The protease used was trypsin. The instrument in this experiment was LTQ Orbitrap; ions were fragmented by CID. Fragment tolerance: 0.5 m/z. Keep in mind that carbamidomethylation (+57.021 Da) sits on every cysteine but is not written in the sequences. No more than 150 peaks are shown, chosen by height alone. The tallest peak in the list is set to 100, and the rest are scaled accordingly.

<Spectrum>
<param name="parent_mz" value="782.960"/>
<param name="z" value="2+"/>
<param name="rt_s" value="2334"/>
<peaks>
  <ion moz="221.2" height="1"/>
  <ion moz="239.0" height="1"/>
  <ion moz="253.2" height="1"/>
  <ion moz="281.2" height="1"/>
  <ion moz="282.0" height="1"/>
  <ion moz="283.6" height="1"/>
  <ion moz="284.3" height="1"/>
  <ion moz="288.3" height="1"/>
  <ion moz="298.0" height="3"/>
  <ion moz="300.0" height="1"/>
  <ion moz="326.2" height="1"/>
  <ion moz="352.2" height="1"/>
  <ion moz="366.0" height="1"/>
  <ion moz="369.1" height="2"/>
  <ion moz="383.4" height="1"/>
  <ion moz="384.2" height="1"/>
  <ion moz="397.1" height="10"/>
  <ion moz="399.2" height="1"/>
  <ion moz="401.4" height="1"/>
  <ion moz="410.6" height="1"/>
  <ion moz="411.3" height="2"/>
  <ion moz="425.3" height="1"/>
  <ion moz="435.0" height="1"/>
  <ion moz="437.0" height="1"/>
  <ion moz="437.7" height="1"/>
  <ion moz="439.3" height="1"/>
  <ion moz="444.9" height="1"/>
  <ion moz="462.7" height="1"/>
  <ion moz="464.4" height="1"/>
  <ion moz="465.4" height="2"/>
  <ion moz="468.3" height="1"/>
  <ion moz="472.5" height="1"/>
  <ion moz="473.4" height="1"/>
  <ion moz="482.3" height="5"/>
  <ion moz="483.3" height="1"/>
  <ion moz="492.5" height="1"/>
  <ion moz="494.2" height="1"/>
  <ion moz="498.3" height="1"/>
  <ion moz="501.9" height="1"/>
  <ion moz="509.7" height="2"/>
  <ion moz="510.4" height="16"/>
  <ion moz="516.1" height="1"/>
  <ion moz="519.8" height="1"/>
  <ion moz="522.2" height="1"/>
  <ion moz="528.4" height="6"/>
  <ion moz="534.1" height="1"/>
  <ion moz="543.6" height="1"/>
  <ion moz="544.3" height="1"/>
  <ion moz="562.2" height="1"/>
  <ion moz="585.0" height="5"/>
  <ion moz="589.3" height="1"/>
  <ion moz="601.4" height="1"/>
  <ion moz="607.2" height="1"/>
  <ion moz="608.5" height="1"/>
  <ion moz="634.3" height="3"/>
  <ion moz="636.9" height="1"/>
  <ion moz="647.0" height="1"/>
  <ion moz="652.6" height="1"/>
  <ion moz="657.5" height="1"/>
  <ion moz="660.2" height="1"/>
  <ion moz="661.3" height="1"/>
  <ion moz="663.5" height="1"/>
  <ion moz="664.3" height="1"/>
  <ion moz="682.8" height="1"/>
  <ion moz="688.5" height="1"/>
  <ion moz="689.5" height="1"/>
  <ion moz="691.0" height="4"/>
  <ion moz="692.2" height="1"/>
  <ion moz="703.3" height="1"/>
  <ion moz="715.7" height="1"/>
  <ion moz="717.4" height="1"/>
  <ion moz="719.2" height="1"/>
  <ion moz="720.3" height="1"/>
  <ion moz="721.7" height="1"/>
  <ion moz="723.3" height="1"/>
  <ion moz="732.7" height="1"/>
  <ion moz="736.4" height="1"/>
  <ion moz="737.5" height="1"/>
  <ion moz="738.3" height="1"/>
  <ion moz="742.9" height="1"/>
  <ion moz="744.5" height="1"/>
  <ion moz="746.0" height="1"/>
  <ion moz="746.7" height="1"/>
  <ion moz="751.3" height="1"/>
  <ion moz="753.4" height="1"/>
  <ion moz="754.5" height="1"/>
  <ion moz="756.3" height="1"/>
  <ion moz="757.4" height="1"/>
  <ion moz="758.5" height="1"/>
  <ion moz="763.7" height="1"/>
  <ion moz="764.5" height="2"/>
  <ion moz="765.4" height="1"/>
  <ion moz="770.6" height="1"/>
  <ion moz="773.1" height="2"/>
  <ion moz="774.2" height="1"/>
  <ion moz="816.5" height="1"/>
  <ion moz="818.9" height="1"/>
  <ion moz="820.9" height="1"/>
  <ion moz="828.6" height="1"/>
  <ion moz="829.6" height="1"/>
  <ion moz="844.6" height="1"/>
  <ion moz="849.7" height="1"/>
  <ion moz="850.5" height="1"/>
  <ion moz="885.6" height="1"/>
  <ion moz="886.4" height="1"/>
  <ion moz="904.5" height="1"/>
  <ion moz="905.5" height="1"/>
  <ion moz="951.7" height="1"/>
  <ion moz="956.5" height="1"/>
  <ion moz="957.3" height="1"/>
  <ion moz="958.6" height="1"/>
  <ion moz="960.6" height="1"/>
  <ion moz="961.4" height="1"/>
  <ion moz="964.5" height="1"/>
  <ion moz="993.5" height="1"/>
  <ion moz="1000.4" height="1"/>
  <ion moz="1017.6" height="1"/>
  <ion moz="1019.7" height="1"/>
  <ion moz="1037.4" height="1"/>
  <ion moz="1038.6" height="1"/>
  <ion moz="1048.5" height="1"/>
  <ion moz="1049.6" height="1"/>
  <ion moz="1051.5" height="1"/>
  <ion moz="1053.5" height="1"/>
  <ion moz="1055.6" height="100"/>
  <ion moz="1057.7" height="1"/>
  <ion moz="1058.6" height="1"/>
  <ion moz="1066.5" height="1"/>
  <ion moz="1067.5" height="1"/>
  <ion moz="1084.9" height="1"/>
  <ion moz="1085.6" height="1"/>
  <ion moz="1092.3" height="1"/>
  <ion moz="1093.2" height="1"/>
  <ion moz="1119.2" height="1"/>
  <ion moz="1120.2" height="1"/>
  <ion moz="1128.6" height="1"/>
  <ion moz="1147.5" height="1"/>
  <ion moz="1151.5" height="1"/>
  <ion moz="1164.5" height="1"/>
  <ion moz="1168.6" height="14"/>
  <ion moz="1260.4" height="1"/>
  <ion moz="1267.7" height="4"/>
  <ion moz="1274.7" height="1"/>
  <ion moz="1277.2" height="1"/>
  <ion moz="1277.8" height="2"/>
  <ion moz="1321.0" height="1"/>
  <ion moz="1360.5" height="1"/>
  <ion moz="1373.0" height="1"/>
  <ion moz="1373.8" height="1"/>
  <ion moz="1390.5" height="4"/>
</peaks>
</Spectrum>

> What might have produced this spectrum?
1) ALIVLPENNEAIIR: 99%

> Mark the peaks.
y9	1055.6
b5	510.4
y10	1168.6
b4	397.1
y9^2+	528.4
y10^2+	585.0
a5	482.3
y11	1267.7
y12^2+	691.0
y11^2+	634.3
b3	298.0
a4	369.1

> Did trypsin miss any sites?
It has none.